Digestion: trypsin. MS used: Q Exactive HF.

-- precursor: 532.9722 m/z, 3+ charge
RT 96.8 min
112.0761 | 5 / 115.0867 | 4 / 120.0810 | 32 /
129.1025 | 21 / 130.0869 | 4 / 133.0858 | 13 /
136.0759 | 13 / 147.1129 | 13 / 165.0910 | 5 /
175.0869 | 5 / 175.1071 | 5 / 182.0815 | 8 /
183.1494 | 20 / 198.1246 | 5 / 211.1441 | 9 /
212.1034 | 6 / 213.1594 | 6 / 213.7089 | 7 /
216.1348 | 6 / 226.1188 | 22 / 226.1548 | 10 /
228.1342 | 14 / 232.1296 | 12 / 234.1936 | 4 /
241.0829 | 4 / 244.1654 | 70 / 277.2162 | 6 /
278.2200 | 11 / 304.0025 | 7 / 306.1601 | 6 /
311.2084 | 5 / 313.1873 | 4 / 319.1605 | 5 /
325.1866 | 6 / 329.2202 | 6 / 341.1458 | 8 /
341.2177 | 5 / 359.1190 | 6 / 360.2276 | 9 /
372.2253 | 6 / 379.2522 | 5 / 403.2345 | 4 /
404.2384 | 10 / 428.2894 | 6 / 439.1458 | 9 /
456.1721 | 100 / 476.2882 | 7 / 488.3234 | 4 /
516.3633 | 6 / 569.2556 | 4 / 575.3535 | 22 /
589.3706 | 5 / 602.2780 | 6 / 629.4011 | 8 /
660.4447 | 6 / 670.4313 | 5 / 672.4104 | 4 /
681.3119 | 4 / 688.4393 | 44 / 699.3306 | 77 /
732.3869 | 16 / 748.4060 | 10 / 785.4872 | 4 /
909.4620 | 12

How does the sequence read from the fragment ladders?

Given a precursor m/z of 532.9722 and a charge of 3+, the neutral mass equals 1595.895 Da.

The y-ion series, read from the C-terminus, with a start of 19.018 (water plus a proton):
y1 147.1129: +128.0951 = K
y2 244.1654: +97.0525 = P
y? 602.2780: +358.1126 = a gap (residues unknown)
y? 699.3306: +97.0526 = P
y? 909.4620: +210.1314 = perhaps L/I + P (order unknown)
Last y ion to whole peptide (MH+): 687.44 = a gap (residues unknown)

Series: b; read from: N-terminus; start: a proton (1.007):
b2 216.1348: +215.1275 = perhaps K + S (order unknown)
b3 329.2202: +113.0854 = L/I
b4 428.2894: +99.0692 = V
b5 575.3535: +147.0641 = F
b6 688.4393: +113.0858 = L/I
b7 785.4872: +97.0479 = P

From b 785.4872, y 699.3306 and the neutral mass: 113.09 = L/I

Reading, N- to C-terminus: <215.1275>LVFLPLP<358.1126>PK (unresolved stretches are given as masses). Leu and Ile weigh the same, so both are written L.

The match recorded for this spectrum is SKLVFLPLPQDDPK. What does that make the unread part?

215.1275: SK, 215.127 by calculation
358.1126: QDD, 358.112 by calculation
Whole peptide: calculated 1595.892 Da, measured 1595.895.

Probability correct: 99%
Ions assigned:
| m/z | ion |
|---|---|
| 147.1129 | y1 |
| 244.1654 | y2 |
| 602.2780 | y5 |
| 699.3306 | y6 |
| 909.4620 | y8 |
| 216.1348 | b2 |
| 329.2202 | b3 |
| 428.2894 | b4 |
| 575.3535 | b5 |
| 688.4393 | b6 |
| 785.4872 | b7 |
| 129.1025 | y1-H2O |
| 130.0869 | y1-NH3 |
| 226.1548 | y2-H2O |
| 681.3119 | y6-H2O |
| 198.1246 | b2-H2O |
| 311.2084 | b3-H2O |
| 670.4313 | b6-H2O |
| 660.4447 | a6 |
| 183.1494 | internal-LP-CO |
| 211.1441 | internal-LP |
| 213.1594 | internal-LV |
| 226.1188 | internal-PQ |
| 341.1458 | internal-PQD |
| 359.1190 | internal-QDD |
| 360.2276 | internal-LVF |
| 456.1721 | internal-PQDD |
| 488.3234 | internal-KLVF |
| 120.0810 | Imm-F |